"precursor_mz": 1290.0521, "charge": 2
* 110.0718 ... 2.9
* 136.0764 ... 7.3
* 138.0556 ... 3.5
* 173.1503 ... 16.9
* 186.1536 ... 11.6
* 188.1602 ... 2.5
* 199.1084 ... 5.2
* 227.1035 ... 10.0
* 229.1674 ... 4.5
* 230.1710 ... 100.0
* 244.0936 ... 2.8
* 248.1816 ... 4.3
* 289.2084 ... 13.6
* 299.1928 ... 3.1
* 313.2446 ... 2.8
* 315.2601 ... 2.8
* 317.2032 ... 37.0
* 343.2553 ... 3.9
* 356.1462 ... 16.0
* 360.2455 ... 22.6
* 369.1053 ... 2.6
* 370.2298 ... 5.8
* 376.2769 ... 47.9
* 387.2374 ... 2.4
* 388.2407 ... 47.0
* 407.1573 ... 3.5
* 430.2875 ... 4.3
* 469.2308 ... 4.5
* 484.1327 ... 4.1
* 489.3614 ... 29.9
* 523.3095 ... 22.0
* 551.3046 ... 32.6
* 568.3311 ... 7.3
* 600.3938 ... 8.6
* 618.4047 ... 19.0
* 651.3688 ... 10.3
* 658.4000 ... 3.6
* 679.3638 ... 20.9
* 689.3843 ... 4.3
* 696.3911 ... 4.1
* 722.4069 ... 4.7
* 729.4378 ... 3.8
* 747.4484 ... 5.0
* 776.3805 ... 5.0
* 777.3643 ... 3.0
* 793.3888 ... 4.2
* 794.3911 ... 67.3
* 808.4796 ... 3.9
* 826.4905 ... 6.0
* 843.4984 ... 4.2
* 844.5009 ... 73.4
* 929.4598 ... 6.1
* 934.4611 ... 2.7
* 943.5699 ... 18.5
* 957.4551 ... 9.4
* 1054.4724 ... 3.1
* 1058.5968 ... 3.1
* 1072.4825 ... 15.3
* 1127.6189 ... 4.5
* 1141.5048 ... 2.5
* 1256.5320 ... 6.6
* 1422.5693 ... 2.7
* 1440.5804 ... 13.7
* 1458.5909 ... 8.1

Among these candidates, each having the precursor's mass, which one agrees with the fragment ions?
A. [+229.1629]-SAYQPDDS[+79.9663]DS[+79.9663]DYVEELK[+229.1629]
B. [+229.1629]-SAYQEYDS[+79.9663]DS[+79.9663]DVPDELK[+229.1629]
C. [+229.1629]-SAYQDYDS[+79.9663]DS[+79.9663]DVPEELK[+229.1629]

Answer: C ([+229.1629]-SAYQDYDS[+79.9663]DS[+79.9663]DVPEELK[+229.1629]).

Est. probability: 99%
Assigned peaks: y1 = 376.2769, y2 = 489.3614, y3 = 618.4047, y4 = 747.4484, y5 = 844.5009, y6 = 943.5699, y7 = 1058.5968, b1 = 317.2032, b2 = 388.2407, b3 = 551.3046, b4 = 679.3638, b5 = 794.3911, b6 = 957.4551, b7 = 1072.4825, y3-18 = 600.3938, y4-18 = 729.4378, y5-18 = 826.4905, y8-98 = 1127.6189, b2-18 = 370.2298, b5-18 = 776.3805, b5-17 = 777.3643, b7-18 = 1054.4724, b8-98 = 1141.5048, b9-98 = 1256.5320, a1 = 289.2084, a2 = 360.2455, a3 = 523.3095, a4 = 651.3688, a6 = 929.4598, internal PE-28 = 199.1084, internal PE = 227.1035, internal QD = 244.0936, internal PEE = 356.1462, internal YQD = 407.1573, internal PEEL = 469.2308, imm(Y) = 136.0764, intact tag = 230.1710